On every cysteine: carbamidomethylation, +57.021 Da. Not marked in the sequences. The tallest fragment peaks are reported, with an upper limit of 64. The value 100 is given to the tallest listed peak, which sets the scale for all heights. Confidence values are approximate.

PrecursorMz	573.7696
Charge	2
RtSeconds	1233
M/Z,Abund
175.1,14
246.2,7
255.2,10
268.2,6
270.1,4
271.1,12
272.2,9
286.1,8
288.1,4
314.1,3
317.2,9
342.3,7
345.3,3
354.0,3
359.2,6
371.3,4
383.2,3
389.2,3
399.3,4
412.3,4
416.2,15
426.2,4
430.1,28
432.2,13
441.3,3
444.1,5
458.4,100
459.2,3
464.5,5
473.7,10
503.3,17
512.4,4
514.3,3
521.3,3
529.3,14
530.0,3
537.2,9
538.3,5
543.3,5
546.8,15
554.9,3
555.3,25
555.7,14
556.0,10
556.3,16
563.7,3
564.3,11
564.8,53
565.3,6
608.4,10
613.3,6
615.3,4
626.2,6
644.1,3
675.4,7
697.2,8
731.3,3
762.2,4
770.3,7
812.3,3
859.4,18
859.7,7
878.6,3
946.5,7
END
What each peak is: 175.1 [y1] | 246.2 [y2] | 317.2 [y3] | 432.2 [y4] | 503.3 [y5] | 675.4 [y7] | 859.4 [y9] | 430.1 [y9^2] | 946.5 [y10] | 473.7 [y10^2] | 288.1 [b3] | 270.1 [b3-H2O] | 555.3 [b6-H2O] | 626.2 [b7-H2O] | 697.2 [b8-H2O] | 812.3 [b9-H2O] | 444.1 [a5] | 564.8 [p-H2O^2]
Best match: EASPSTAADAAR
Assignment confidence: 99%
Modifications: none
Elemental formula: C45H75N15O20
Calculated monoisotopic mass: 1145.5313 Da
Precursor mass error: -5.8 ppm
Bond coverage: 8 of 11
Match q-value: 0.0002
Protein's organism: Prymnesium parvum
Residues whose order the peaks leave open: E1-A2, P4-S5, T6-A7

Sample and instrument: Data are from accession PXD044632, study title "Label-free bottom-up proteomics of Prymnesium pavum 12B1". Sample species: Prymnesium parvum. Recorded for this sample: strain: 12B1; material: lyophilized cell pellet; extract: tryptic peptides (urea/SDS lysate). The protein sample was treated with trypsin for digestion. Spectra were recorded on Orbitrap Fusion using CID fragmentation. Fragment m/z values are accurate only to about 0.5.